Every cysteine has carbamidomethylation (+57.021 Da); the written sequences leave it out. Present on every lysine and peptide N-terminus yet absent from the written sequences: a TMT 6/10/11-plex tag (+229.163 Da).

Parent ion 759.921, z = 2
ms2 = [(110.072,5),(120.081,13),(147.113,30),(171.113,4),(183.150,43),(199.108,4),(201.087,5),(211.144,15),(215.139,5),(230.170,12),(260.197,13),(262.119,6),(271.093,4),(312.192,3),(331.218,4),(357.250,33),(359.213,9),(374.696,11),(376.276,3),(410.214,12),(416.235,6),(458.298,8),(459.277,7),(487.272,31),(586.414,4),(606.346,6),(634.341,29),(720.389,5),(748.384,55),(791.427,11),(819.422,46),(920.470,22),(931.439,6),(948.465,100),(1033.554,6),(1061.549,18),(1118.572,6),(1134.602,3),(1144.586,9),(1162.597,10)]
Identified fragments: -
Suggested sequence: no reliable match
Precursor neutral mass: 1517.827 Da

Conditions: The sample material stems from Drosophila melanogaster. Sample details: extract: iPOND streptavidin pull-down of EdU-labelled nascent chromatin; multiplexed conditions: EdU pulse and thymidine chase replicates. The digestion used trypsin. Precursors were fragmented using HCD.